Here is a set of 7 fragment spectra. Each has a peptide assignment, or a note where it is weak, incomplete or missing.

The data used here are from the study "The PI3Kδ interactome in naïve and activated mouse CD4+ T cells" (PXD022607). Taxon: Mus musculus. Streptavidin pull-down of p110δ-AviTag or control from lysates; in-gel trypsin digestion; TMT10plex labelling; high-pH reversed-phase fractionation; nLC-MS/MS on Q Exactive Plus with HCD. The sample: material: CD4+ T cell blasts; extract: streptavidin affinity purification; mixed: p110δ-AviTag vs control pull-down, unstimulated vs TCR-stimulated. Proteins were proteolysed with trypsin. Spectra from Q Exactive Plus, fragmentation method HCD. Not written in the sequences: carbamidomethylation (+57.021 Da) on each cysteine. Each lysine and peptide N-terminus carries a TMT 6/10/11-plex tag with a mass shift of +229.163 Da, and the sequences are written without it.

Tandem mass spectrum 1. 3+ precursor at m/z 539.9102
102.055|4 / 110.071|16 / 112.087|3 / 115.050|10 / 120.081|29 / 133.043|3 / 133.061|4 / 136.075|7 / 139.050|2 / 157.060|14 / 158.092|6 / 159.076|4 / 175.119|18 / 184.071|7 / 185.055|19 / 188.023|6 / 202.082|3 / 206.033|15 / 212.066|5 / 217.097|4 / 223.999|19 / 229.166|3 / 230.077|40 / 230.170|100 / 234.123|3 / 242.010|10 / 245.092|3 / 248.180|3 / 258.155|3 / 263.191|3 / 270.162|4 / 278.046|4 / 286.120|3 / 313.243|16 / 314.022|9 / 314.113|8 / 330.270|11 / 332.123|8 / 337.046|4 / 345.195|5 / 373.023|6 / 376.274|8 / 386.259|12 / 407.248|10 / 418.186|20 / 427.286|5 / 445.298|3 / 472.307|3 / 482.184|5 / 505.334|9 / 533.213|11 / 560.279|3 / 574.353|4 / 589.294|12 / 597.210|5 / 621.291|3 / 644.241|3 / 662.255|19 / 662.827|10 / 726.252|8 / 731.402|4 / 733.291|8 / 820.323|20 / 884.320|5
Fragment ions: none made
Candidate: no confident match

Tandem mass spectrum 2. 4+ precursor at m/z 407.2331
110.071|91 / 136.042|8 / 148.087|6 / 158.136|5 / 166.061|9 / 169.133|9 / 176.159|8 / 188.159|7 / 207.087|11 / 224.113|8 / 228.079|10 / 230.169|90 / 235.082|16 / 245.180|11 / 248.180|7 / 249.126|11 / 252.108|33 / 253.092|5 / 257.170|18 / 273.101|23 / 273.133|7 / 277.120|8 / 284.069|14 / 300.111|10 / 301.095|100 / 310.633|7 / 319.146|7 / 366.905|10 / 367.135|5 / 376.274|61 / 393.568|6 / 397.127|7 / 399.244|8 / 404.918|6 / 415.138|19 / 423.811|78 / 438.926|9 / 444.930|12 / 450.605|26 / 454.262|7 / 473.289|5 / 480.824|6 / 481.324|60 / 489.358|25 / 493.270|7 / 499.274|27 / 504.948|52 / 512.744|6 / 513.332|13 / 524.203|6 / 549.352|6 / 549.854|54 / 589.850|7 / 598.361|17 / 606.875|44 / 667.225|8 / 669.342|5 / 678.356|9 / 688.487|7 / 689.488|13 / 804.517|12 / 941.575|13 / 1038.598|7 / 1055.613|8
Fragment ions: none made
Candidate: no peptide assigned

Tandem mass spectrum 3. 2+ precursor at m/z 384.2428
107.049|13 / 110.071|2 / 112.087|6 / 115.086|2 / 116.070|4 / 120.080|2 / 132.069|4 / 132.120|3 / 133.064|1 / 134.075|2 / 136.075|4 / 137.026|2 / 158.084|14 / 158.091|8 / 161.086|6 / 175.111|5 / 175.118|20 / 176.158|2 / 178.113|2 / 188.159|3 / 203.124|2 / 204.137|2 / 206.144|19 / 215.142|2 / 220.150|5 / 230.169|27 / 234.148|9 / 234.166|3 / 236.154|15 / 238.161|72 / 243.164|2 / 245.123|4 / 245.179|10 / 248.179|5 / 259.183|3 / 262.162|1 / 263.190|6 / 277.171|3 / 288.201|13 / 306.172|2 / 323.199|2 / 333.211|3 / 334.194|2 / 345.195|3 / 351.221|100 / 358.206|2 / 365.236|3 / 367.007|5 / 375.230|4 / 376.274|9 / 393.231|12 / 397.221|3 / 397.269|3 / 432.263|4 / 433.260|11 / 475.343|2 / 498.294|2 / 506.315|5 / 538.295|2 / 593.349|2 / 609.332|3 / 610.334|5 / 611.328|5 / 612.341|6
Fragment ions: none made
Candidate: none found

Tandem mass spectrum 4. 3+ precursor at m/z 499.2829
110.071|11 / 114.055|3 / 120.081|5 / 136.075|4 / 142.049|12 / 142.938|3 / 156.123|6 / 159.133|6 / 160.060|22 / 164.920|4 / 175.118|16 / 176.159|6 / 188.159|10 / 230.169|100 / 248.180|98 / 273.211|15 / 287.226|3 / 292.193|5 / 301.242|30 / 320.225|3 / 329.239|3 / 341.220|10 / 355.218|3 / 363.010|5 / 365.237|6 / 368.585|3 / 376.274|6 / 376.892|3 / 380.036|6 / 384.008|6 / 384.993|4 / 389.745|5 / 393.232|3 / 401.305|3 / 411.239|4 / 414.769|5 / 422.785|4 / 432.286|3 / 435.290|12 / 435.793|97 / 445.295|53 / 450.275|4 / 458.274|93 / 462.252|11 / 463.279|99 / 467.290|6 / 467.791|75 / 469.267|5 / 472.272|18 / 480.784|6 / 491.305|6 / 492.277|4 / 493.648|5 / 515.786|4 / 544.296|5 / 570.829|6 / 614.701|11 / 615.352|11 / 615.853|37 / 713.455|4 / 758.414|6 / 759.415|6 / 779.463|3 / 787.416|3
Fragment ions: none made
Candidate: unassigned

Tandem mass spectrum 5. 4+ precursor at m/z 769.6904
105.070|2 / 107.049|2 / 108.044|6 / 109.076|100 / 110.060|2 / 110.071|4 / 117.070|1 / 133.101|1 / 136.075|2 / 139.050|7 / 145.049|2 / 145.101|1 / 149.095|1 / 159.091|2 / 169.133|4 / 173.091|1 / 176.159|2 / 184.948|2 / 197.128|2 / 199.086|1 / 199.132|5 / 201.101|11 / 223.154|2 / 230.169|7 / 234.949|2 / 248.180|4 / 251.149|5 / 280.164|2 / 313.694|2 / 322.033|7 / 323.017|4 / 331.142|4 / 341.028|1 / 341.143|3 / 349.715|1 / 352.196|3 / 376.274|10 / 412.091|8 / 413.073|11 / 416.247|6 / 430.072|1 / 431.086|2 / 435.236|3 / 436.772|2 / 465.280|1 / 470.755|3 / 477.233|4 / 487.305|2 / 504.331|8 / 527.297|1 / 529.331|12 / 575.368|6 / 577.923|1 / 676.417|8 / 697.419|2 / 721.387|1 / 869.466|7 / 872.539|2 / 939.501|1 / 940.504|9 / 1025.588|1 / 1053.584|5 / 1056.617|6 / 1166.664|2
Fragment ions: none made
Candidate: no peptide assigned

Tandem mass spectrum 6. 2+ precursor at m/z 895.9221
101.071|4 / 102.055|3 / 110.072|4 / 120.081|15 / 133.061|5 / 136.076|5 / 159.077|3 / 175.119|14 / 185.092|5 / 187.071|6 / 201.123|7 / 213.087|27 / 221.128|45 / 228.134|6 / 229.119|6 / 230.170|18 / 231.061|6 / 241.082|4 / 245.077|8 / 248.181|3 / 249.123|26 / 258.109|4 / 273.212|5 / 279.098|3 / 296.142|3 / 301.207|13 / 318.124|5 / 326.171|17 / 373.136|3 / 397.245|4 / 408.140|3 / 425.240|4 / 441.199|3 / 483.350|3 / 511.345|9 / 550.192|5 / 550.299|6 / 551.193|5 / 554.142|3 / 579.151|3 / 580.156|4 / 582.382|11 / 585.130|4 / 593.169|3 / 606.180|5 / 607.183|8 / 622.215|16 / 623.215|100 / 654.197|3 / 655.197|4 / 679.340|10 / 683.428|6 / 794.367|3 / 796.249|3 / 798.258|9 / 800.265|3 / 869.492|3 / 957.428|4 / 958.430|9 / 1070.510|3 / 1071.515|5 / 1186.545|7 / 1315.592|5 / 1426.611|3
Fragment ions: none made
Candidate: no confident match

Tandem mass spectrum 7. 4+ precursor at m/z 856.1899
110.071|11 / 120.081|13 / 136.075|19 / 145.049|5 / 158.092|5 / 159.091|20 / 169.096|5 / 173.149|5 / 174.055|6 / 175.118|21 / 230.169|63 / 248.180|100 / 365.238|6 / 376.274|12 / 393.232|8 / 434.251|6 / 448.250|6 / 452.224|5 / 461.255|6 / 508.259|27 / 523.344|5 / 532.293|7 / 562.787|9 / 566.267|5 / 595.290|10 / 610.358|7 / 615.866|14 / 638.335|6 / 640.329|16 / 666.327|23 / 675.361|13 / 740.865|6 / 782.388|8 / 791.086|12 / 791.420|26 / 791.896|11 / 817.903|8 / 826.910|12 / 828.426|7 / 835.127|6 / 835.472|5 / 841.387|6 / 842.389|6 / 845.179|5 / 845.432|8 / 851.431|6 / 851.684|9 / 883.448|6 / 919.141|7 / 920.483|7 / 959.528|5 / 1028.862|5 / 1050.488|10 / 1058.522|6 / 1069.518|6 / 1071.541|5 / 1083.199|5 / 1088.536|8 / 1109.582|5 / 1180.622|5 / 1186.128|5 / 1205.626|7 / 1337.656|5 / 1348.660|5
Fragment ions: none made
Candidate: unknown